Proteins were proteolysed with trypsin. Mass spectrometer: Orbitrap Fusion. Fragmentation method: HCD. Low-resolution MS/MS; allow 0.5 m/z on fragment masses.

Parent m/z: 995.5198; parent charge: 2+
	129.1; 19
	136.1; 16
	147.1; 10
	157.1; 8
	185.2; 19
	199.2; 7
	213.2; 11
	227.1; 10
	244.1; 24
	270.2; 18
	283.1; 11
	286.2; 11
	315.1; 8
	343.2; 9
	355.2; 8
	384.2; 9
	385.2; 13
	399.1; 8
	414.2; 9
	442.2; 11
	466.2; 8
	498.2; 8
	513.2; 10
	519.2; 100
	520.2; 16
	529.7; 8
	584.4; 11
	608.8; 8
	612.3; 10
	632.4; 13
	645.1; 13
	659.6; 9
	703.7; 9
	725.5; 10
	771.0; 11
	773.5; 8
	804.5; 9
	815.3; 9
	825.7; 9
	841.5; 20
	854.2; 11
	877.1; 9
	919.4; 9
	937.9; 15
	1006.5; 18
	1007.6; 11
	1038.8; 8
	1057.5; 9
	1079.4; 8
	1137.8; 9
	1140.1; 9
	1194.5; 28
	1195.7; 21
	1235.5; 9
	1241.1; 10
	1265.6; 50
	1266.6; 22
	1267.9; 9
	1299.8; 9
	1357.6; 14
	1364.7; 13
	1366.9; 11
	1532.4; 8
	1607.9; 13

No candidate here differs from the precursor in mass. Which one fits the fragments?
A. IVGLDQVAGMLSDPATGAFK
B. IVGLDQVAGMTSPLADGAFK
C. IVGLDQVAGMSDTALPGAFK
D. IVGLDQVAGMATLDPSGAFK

C, which is IVGLDQVAGMSDTALPGAFK. Matched b and y ions stand at 13 for A, 12 for B, 16 for C and 12 for D.

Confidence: confident
Marked peaks: 147.1 y1 | 519.2 y5 | 632.4 y6 | 804.5 y8 | 919.4 y9 | 1006.5 y10 | 1194.5 y12 | 1265.6 y13 | 1364.7 y14 | 213.2 b2 | 270.2 b3 | 498.2 b5 | 725.5 b7 | 129.1 y1-H2O | 185.2 a2 | 355.2 a4 | 1607.9 y16 or b17-H2O | 520.2 y5 M+1 | 1007.6 y10 M+1 | 1266.6 y13 M+1